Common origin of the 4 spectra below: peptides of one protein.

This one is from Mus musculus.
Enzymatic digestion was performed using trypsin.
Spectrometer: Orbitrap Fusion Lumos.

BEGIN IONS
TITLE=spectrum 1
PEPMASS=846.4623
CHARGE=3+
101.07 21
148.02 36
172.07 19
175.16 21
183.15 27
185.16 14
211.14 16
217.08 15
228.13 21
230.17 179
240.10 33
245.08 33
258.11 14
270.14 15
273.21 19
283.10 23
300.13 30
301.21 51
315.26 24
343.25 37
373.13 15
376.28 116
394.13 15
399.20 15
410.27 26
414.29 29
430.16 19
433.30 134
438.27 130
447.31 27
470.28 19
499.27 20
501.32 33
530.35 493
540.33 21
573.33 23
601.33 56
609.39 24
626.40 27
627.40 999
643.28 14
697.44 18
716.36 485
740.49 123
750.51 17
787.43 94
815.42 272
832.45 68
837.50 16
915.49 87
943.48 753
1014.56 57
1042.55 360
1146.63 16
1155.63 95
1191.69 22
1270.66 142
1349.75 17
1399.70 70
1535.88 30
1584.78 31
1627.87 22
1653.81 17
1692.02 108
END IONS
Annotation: y1 +K[TMT6plex] (376.28); y2 +G (433.30); y3 +P (530.35); y4 +P (627.40); y5 +L (740.49); b1 +[TMT6plex]-A (301.21); b2 +H (438.27); b3 +Y (601.33); b4 +D (716.36); b5 +V (815.42); b6 +Q (943.48); b7 +V (1042.55); b8 +I (1155.63); b9 +D (1270.66); b10 +E (1399.70); b12 +QG (1584.78); y4-H2O (609.39); a1 (273.21); a2 (410.27); a3 (573.33); a5 (787.43); a6 (915.49); a7 (1014.56); GN internal (172.07); LP-CO internal (183.15); LP internal (211.14); DE-CO internal (217.08); VQ internal (228.13); EQ-H2O internal (240.10); DE internal (245.08); EQ internal (258.11); QGN internal (300.13); DEQ internal (373.13); QGNV internal (399.20); DEQG internal (430.16); Q immonium (101.07); intact tag (230.17)
Call: [TMT6plex]-AHYDVQVIDEQGNVLPPGK[TMT6plex]
Confidence: secure
Not ruled out: -

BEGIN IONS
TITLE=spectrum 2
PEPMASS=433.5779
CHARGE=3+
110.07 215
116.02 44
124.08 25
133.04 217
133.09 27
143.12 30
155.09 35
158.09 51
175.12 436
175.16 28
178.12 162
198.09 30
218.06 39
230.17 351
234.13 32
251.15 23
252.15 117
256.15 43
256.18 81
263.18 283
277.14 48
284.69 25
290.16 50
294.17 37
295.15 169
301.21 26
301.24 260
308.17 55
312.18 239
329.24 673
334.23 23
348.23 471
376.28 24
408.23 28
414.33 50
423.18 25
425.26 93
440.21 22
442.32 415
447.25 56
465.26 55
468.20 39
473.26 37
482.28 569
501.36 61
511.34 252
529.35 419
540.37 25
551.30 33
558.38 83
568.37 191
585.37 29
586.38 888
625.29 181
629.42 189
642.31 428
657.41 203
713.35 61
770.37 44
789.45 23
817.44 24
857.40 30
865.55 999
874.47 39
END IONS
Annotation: y1 +R (175.12); y2 +H (312.18); y3 +L (425.26); y4 +G (482.28); y5 +C[Carbamidomethyl] (642.31); y6 +A (713.35); y7 +G (770.37); y8 +S (857.40); b1 +[TMT6plex]-V (329.24); b2 +L (442.32); b3 +S (529.35); b4 +G (586.38); b5 +A (657.41); b6 +C[Carbamidomethyl] (817.44); b7 +G (874.47); y1-NH3 (158.09); y2-H2O (294.17); y2-NH3 (295.15); y3-NH3 (408.23); y4-NH3 (465.26); y5-NH3 (625.29); b3-H2O (511.34); b4-H2O (568.37); a1 (301.24); a2 (414.33); a3 (501.36); a4 (558.38); a5 (629.42); a6 (789.45); C[Carbamidomethyl]G internal (218.06); LH internal (251.15); GLH internal (308.17); C[Carbamidomethyl]GLH internal (468.20); H immonium (110.07); C(cam) immonium (133.04); intact tag (230.17)
Call: [TMT6plex]-VLSGAC[Carbamidomethyl]GLHR
Confidence: secure
Not ruled out: -

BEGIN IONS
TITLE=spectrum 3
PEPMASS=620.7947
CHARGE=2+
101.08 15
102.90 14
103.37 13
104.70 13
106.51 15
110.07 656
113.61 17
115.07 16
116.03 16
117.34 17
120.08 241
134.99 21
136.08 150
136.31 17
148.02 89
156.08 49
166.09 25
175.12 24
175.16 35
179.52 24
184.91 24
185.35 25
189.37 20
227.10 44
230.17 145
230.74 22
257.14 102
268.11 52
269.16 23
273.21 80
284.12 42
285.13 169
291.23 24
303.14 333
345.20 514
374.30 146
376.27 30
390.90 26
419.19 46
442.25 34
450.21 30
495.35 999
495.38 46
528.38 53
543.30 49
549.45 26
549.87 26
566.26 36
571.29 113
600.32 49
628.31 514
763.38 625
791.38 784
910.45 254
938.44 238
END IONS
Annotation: y1 +F (166.09); y2 +H (303.14); y3 +F (450.21); b1 +[TMT6plex]-D (345.20); b2 +P (442.25); b3 +E (571.29); b4 +G (628.31); b5 +Y (791.38); b6 +F (938.44); y2-H2O (285.13); a3 (543.30); a4 (600.32); a5 (763.38); a6 (910.45); PE internal (227.10); PEG internal (284.12); H immonium (110.07); F immonium (120.08); Y immonium (136.08); intact tag (230.17)
Call: [TMT6plex]-DPEGYFHF
Confidence: secure
Not ruled out: -

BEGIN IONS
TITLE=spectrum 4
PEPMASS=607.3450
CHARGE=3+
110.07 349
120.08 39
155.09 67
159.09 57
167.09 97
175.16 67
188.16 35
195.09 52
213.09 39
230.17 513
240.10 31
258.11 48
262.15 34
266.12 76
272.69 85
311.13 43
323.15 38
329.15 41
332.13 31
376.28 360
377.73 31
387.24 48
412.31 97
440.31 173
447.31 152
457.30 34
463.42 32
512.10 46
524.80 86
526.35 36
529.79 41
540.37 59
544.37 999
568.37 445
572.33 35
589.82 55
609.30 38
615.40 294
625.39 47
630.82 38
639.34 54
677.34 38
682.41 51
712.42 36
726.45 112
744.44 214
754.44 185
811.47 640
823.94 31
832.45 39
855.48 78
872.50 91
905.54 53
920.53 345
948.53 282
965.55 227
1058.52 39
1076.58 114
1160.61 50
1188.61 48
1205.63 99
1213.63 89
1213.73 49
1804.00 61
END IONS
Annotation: y1 +K[TMT6plex] (376.28); y2 +A (447.31); y3 +P (544.37); y3++ (272.69); y4 +A (615.40); y5 +E (744.44); y6 +Q (872.50); b2 +[TMT6plex]-PI (440.31); b3 +Q (568.37); b4 +W (754.44); b5 +G (811.47); b6 +H (948.53); b7 +Q (1076.58); b8 +E (1205.63); y3-H2O (526.35); y6-NH3 (855.48); b7-H2O++ (529.79); a2 (412.31); a3 (540.37); a4 (726.45); a6 (920.53); GH-CO internal (167.09); GH internal (195.09); QE-H2O internal (240.10); QE internal (258.11); HQ internal (266.12); QEA-H2O internal (311.13); GHQ internal (323.15); QEA internal (329.15); H immonium (110.07); W immonium (159.09); intact tag (230.17)
Call: [TMT6plex]-PIQWGHQEAPAK[TMT6plex]
Confidence: secure
Not ruled out: -

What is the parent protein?
Acyl-coenzyme A synthetase ACSM2, mitochondrial (Acsm2, Q8K0L3).

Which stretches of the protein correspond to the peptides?
PIQWGHQEAPAK (32-43), VLSGACGLHR (96-105), AHYDVQVIDEQGNVLPPGK (389-407), DPEGYFHF (452-459).

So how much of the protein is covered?
Coverage 9% (49/575 residues).